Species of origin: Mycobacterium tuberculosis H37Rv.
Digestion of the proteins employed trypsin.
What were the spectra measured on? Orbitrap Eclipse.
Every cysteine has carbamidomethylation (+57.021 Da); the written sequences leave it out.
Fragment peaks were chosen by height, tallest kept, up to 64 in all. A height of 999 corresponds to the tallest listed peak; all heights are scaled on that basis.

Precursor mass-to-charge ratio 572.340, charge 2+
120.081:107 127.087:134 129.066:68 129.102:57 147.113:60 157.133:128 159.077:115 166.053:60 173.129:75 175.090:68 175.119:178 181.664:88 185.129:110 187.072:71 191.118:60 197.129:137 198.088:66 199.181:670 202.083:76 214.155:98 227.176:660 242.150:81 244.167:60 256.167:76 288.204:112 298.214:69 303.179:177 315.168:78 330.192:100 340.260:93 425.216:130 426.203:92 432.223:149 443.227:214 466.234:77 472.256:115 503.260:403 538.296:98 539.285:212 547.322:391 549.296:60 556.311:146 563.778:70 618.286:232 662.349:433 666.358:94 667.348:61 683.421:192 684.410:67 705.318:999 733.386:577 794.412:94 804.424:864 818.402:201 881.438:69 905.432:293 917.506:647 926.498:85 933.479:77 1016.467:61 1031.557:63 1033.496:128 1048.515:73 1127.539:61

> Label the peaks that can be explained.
{"y1": 175.119, "y5": 547.322, "y6": 662.349, "y7": 733.386, "y8": 804.424, "y9": 917.506, "b2": 227.176, "b3": 340.260, "a2": 199.181, "internal IAA": 256.167, "internal LIA": 298.214}

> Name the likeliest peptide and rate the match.
ILIAAN[+0.9840]GTLTR
Est. probability: 0.99
Alternative assignments: -

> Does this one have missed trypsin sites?
Missed sites: 0.

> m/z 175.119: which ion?
For m/z 175.119, the assignment is y1: the last residue (R), charge 1+.

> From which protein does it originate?
Chorismate pyruvate-lyase (Rv2949c, P9WIC5), residues 20 to 30.